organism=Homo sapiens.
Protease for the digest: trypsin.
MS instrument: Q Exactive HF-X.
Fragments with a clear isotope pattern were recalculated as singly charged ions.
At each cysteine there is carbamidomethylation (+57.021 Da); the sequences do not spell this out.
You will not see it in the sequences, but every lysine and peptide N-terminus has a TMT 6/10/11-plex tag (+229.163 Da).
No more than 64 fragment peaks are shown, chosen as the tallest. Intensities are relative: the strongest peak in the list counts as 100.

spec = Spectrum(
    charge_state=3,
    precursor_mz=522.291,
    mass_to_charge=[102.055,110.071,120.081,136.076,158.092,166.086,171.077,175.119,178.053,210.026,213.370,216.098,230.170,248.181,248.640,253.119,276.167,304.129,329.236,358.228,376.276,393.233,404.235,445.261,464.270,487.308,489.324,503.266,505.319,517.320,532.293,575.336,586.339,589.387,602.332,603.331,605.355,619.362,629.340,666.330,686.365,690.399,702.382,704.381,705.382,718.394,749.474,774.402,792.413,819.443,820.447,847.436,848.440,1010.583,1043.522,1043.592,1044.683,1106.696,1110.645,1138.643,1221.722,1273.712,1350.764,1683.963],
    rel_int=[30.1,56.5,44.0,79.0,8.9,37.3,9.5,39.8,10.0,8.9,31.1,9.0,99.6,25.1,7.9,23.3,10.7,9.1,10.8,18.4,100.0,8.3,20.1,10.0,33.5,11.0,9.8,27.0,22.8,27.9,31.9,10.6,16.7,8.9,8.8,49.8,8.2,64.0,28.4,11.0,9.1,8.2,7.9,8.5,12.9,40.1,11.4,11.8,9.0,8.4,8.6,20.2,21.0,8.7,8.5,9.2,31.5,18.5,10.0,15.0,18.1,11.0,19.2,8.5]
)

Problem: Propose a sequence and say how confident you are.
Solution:
1. SSLSNEVNEK (prob. 99%)

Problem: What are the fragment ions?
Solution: 376.276 = y1 | 505.319 = y2 | 619.362 = y3 | 404.235 = b2 | 517.320 = b3 | 718.394 = b5 | 847.436 = b6 | 487.308 = y2-18 | 602.332 = y3-17 | 586.339 = b4-18 | 1043.522 = b8-17 | 489.324 = a3 | 690.399 = a5 | 819.443 = a6 | 102.055 = Imm-E | 230.170 = whole tag | 820.447 = a6 M+1 | 848.440 = b6 M+1